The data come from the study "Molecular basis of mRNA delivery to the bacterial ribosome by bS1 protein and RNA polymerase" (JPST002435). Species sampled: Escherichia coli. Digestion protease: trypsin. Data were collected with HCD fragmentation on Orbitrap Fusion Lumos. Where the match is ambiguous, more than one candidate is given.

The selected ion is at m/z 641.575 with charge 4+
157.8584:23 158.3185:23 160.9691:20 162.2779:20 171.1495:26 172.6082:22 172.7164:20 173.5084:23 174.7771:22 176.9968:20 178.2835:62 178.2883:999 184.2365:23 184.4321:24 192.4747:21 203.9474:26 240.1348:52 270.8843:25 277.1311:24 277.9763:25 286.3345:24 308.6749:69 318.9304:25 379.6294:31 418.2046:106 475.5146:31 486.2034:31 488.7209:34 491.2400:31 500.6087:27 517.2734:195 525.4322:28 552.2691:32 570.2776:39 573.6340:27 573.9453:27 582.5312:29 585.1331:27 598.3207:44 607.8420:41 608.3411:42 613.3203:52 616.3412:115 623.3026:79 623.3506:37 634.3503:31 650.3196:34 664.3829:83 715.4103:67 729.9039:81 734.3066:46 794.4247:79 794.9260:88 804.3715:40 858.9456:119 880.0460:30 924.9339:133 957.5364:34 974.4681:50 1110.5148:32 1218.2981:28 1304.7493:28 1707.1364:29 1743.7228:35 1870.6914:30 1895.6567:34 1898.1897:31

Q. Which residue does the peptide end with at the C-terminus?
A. R, that is, arginine.

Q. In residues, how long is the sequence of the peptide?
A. The peptide has 21 residues.

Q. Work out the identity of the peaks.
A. y3 = 418.2046, y4 = 517.2734, y5 = 616.3412, y5 2+ = 308.6749, y6 = 715.4103, y8 = 957.5364, y10 2+ = 607.8420, y11 2+ = 664.3829, y12 2+ = 729.9039, y13 2+ = 794.4247, y14 2+ = 858.9456, b6 = 734.3066, b15 2+ = 924.9339, b16 2+ = 974.4681, b4-H2O = 486.2034, y10 2+ isotope = 608.3411, y13 2+ isotope = 794.9260

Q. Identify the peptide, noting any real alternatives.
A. {"EC[+57.0215]TLETLEEMLEKLEVVVNER": "very high, 99%"}

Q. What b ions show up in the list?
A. b6, b15 and b16.

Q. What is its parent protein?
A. DNA-binding protein H-NS (hns, P0ACG0), residues 20 to 40.

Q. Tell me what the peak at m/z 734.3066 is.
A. The ion observed at m/z 734.3066 is b6. It represents the first 6 residues (ECTLET), charge 1+.

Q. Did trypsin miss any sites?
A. 1: after K13.